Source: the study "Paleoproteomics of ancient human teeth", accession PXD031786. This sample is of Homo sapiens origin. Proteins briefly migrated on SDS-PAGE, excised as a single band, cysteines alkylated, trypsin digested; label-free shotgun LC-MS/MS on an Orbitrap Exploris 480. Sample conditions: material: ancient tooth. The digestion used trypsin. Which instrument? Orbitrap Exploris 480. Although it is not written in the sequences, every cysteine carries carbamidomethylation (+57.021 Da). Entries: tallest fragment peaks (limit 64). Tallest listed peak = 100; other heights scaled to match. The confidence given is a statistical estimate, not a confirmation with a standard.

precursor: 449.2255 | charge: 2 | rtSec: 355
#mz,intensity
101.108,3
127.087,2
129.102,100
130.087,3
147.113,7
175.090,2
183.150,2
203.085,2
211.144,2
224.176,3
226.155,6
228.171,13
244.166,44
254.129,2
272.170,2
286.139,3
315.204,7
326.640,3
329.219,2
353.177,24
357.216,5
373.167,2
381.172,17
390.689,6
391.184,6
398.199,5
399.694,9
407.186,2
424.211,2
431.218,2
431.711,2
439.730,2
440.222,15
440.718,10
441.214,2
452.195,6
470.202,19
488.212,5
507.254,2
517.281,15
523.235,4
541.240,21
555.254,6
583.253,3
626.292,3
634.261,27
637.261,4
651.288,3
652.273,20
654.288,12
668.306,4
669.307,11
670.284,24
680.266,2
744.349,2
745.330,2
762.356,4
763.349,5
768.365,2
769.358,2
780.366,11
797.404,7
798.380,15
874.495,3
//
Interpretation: VKEAMAPK with an aluminium ion in place of three protons (+23.958 Da); the site is not settled 0.90
From protein: Beta-casein (CSN2, P02666) | Precursor neutral mass: 896.436 Da
Identified fragments: 101.108 is Imm-K, 129.102 is y1-H2O, 130.087 is y1-NH3, 147.113 is y1, 175.090 is internal AM-CO, 203.085 is internal AM, 211.144 is b2-NH3, 226.155 is y2-H2O, 228.171 is b2, 244.166 is y2, 315.204 is y3, 326.640 is y6-H2O^2, 353.177 is a3, 381.172 is b3, 390.689 is y7-H2O^2, 391.184 is y7-NH3^2, 399.694 is y7^2, 440.222 is precursor-H2O^2, 440.718 is precursor-NH3^2, 517.281 is y5, 555.254 is a5, 583.253 is b5, 626.292 is a6, 637.261 is b6-NH3, 652.273 is y6-H2O, 654.288 is b6, 670.284 is y6, 780.366 is y7-H2O, 798.380 is y7